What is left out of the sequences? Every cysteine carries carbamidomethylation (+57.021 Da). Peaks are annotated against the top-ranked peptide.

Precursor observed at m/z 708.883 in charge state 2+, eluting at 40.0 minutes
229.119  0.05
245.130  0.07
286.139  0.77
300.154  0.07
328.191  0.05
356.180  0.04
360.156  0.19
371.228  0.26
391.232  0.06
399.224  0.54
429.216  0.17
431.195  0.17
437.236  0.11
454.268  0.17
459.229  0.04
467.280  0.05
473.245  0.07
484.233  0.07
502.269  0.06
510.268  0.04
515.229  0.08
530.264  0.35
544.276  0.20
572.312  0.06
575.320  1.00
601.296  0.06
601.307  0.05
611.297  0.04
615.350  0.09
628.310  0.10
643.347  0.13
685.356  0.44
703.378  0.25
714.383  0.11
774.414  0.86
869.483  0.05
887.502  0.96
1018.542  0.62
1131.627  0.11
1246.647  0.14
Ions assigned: 391.232 [y3 +MIK], 575.320 [y5 +PS], 703.378 [y6 +Q], 774.414 [y7 +A], 887.502 [y8 +L], 1018.542 [y9 +M], 1131.627 [y10 +L], 1246.647 [y11 +D], 286.139 [b3 +AVD], 399.224 [b4 +L], 530.264 [b5 +M], 643.347 [b6 +L], 714.383 [b7 +A], 869.483 [y8-H2O], 371.228 [a4], 502.269 [a5], 615.350 [a6], 229.119 [int. DL], 245.130 [int. LM], 360.156 [int. DLM], 429.216 [int. PSMI], 459.229 [int. VDLM], 473.245 [int. DLML]
ID: AVDLMLAQPSMIK [very high]
Theoretical neutral mass: 1415.7516 Da
Backbone bonds with an ion: 8 of 12
Protein: Spx/MgsR-related protein (CCNA_01714, A0A0H3CA40)
Protein's organism: Caulobacter vibrioides
Precursor neutral mass: 1415.751 Da

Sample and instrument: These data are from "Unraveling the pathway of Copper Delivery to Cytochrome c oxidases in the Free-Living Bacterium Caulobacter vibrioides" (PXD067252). Sample species: Caulobacter vibrioides NA1000. Conditions of this sample: strain: NA1000; material: whole cells. Proteins were cut into peptides with trypsin. Acquisition was done on timsTOF Pro.